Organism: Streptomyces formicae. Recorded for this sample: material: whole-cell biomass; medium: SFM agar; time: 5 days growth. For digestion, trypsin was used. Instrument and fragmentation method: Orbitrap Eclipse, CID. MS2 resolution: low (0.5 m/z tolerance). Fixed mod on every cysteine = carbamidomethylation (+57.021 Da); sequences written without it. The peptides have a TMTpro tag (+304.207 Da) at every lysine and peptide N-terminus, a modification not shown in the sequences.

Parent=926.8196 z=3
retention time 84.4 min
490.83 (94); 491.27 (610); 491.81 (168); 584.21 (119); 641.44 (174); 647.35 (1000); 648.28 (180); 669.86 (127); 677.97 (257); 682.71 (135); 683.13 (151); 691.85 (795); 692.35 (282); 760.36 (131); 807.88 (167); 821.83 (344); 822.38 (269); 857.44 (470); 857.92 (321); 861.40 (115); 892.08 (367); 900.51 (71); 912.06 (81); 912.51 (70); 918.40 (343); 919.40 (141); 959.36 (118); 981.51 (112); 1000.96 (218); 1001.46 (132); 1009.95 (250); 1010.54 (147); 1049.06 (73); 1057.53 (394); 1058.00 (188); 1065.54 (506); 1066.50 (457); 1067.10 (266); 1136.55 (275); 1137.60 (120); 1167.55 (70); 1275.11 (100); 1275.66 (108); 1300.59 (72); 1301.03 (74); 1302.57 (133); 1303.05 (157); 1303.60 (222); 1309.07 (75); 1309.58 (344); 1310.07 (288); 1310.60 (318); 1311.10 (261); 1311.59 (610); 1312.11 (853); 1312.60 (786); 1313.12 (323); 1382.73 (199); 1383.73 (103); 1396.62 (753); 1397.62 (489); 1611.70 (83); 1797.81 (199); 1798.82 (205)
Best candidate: EKDWGGTPYAFGTIPNFGGR (prob. 0.99)
PTMs: only the fixed ones; Formula: C116[13C]14H190N28[15N]4O35; Calculated monoisotopic mass: 2777.4422 Da; Mass error: -1.9 ppm; Bond coverage: 10 of 19; Source protein: Alpha-N-acetylglucosaminidase (KY5_2214, A0A291Q6K1); Observed mass: 2777.437 Da; Residues the ladder does not order: E1-D3, G5-T7, P8-Y9, P15-G19
Annotation:
647.35  y6
691.85  b7²⁺
1396.62  y13
491.27  b3²⁺
1065.54  y10
1397.62  y13 13C
857.44  b10²⁺
1057.53  b14-H2O²⁺
821.83  b9²⁺
918.40  y9
1136.55  y11
1009.95  b13²⁺
1000.96  b13-H2O²⁺
1798.82  y17 13C
1382.73  b7
1797.81  y17
648.28  y6 13C
641.44  b6²⁺ or y12-H2O²⁺
1303.05  b19²⁺
919.40  y9 13C
760.36  y7
1137.60  y11 13C
584.21  b4²⁺
959.36  b12²⁺
861.40  y8
981.51  b3
1383.73  b7 13C
1611.70  y16
900.51  y9-H2O
1167.55  b4